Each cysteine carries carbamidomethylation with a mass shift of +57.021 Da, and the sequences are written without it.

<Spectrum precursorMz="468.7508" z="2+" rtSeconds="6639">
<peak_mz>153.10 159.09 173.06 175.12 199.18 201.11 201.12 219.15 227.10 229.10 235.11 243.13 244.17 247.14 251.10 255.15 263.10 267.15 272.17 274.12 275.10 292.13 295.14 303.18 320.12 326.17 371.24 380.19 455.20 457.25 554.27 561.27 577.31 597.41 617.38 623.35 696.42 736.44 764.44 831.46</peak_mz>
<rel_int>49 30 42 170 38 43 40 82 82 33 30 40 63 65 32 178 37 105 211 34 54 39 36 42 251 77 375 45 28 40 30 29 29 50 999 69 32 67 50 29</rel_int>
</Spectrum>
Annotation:
y1 +R	175.12
y2 +P	272.17
y3 +V	371.24
y5 +FV	617.38
y6 +F	764.44
b2 +DG	173.06
b3 +F	320.12
y2-NH3	255.15
a3	292.13
int FV-CO	219.15
int FV	247.14
int FF-CO	267.15
int FF	295.14
ID: DGFFVVPR 99%
Modifications: none; Chemical formula: C45H65N11O11; Theoretical neutral mass: 935.4865 Da; Error: +0.6 ppm; Share of listed intensity explained: 69%; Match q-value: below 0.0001; Protein match: Glutamyl-tRNA(Gln) amidotransferase subunit C (gatC, O67904); Order taken from the database: D1-G2, F4-V5

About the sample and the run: This sample is of Aquifex aeolicus origin. Sample conditions: strain: VF5; material: cells; medium: SME mineral medium with thiosulfate under H2/CO2; time: late exponential phase; extract: total protein extract (5% SDS), S-Trap digestion. Digestion of the proteins employed trypsin. Measured on Q Exactive (HCD).